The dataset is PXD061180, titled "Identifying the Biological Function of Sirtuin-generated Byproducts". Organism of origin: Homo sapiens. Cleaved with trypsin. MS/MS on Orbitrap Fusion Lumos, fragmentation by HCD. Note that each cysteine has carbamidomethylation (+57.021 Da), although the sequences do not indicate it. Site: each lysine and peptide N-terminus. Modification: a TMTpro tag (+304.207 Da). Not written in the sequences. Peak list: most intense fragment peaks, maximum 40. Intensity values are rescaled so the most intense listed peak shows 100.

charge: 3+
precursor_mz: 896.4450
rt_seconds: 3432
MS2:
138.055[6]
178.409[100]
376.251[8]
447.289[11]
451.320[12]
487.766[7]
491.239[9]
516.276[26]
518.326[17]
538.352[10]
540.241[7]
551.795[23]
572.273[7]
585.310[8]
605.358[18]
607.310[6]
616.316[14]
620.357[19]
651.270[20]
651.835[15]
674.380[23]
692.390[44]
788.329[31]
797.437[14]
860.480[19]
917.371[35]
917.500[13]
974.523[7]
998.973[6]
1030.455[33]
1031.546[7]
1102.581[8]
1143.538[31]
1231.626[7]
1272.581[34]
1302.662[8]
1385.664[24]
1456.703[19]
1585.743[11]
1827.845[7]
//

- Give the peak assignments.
  491.239  y4
651.270  y5 +C
788.329  y6 +H
917.371  y7 +E
1030.455  y8 +L
1143.538  y9 +L
572.273  y9++
1272.581  y10 +E
1385.664  y11 +L
1456.703  y12 +A
1585.743  y13 +E
1827.845  y17
376.251  b1 +A
447.289  b2 +A
518.326  b3 +A
605.358  b4 +S
692.390  b5 +S
860.480  b7 +PA
917.500  b8 +G
974.523  b9 +G
1031.546  b10 +G
1102.581  b11 +A
1231.626  b12 +E
1302.662  b13 +A
674.380  b5-H2O

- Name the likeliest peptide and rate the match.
  AAASSPAGGGAEALELLEHCGVCR
Certainty: 99%

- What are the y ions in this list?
  y4, y5, y6, y7, y8, y9, y10, y11, y12, y13 and y17.

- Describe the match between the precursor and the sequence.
  The error is +0.1 ppm, given a calculated m/z of 896.4449.

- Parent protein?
  Transcription intermediary factor 1-beta (TRIM28, Q13263), residues 46 to 69.

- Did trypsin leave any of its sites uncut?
  Count: 0.